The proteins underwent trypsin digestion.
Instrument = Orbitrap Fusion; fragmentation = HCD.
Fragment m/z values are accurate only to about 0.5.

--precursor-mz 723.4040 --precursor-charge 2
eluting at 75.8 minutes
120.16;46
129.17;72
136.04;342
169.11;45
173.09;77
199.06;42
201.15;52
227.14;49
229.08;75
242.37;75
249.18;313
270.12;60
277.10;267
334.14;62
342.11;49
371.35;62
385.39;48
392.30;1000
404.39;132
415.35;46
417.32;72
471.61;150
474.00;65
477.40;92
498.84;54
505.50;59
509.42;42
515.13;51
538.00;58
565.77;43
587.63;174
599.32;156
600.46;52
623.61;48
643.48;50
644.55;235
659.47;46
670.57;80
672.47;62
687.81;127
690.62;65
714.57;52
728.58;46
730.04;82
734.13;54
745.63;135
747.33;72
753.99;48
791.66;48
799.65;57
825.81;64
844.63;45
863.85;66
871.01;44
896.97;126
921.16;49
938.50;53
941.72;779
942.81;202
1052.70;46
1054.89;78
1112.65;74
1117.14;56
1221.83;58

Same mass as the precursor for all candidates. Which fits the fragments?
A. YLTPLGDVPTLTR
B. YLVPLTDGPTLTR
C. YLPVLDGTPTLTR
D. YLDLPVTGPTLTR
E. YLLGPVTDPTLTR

It is D, YLDLPVTGPTLTR. The matched b and y ions number 2 for A, 4 for B, 3 for C, 10 for D and 3 for E.

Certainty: 0.99
Fragment annotation:
587.63 y5
644.55 y6
745.63 y7
844.63 y8
941.72 y9
471.61 y9^2
1054.89 y10
277.10 b2
392.30 b3
505.50 b4
371.35 y3-18
728.58 y7-17
249.18 a2
477.40 a4
714.57 precursor-18^2
942.81 y9 M+1